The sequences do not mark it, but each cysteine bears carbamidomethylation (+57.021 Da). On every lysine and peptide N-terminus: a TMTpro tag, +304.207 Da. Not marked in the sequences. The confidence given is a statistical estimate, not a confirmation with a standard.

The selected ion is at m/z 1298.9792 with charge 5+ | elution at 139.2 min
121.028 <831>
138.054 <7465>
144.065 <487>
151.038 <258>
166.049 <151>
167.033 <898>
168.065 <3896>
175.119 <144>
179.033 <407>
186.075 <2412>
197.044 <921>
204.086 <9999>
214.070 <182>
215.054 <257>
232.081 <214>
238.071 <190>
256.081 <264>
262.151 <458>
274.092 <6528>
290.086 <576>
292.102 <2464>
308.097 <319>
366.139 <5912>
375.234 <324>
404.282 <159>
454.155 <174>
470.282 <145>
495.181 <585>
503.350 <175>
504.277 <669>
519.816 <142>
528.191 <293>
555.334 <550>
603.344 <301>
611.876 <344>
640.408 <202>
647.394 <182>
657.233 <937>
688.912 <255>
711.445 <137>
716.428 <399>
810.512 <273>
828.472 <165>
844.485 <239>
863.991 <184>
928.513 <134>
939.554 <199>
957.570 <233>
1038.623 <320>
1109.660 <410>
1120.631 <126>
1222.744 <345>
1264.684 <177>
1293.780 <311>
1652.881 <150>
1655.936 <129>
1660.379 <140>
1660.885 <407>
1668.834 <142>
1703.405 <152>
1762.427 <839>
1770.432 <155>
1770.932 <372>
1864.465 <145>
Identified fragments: 175.119: y1 +R | 262.151: y2 +S | 375.234: y3 +I | 504.277: y4 +E | 603.344: y5 +V | 716.428: y6 +L | 844.485: y7 +Q | 957.570: y8 +L | 1120.631: y9 +Y | 1264.684: y11 +GS | 404.282: b1 +V | 503.350: b2 +V | 640.408: b3 +H | 711.445: b4 +A | 810.512: b5 +V | 939.554: b6 +E | 470.282: b6²⁺ | 1038.623: b7 +V | 519.816: b7²⁺ | 1109.660: b8 +A | 555.334: b8²⁺ | 1222.744: b9 +L | 611.876: b9²⁺ | 1293.780: b10 +A | 647.394: b10²⁺ | 1655.936: b13 +TFN | 828.472: b13²⁺ | 863.991: b14²⁺ +A | 928.513: b15²⁺ +E | 688.912: b11-H2O²⁺ | 138.054: HexNAc fragment | 144.065: HexNAc fragment | 168.065: HexNAc-2H2O | 186.075: HexNAc-H2O | 204.086: HexNAc | 274.092: NeuAc-H2O | 290.086: NeuGc-H2O | 292.102: NeuAc | 308.097: NeuGc | 366.139: HexHexNAc | 528.191: Hex2HexNAc | 657.233: HexHexNAcNeuAc | 1660.885: Y0²⁺ | 1762.427: Y1²⁺
Ranked matches:
* VVHAVEVALATFNAESN[Glycan:HexNAc5Hex6NeuAc3NeuGc1]GSYLQLVEISR selected as M+2 | 0.90
PTMs: an N-glycan of composition HexNAc5Hex6NeuAc3NeuGc1 on N17; Formula: C262[13C]7H432N46[15N]2O134; Bonds covered: 23 of 27; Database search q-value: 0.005; Measured neutral mass: 6489.860 Da (M+2 peak); Order not shown by the fragments: T11-N13, S16-N17, G18-S19

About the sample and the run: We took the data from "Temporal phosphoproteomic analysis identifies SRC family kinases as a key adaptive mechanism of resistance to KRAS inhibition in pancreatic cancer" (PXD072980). Sampled organism(s): Homo sapiens. Experimental condition: strain: SW1990; material: pancreatic cancer cells. Peptides were produced with trypsin as the protease. Instrument used: Orbitrap Exploris 480. Fragmentation used: HCD.